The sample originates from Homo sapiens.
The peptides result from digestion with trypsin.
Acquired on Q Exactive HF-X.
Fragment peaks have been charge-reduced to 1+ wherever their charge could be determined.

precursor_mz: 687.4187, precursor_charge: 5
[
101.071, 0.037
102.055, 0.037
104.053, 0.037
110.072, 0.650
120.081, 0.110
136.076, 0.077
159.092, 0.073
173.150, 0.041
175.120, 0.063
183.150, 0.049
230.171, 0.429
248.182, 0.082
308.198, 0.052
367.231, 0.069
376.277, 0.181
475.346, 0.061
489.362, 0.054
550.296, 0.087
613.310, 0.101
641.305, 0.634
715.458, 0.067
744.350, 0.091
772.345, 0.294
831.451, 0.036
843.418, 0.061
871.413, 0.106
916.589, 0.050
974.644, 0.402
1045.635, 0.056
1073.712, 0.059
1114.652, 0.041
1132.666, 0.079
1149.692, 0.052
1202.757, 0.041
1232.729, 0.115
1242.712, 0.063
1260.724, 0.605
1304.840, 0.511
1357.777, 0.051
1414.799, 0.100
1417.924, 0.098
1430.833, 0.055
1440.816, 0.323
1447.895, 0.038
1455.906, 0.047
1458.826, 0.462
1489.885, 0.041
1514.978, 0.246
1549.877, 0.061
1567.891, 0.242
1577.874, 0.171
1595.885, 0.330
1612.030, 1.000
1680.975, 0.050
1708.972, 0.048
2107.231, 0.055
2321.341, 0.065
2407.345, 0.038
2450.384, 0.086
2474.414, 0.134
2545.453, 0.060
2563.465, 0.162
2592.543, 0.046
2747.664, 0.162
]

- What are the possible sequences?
  [TMT6plex]-SK[TMT6plex]LEESQPTHLIPPLPEK[TMT6plex]FVVK[TMT6plex] (prob. 0.99)

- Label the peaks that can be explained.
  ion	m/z
immonium Q	101.071
immonium E	102.055
immonium H	110.072
immonium F	120.081
tag ion	230.171
internal IPP	308.198
y1	376.277
y2	475.346
b4	916.589
b5	1045.635
b6-H2O	1114.652
b6	1132.666
a7	1232.729
b7-H2O	1242.712
b7	1260.724
y7	1304.840
b8	1357.777
y8	1417.924
a9	1430.833
b9-H2O	1440.816
b9	1458.826
y9	1514.978
a10	1567.891
b10-H2O	1577.874
b10	1595.885
y10	1612.030
a11	1680.975
b11	1708.972

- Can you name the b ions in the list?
  b4, b5, b6, b7, b8, b9, b10 and b11.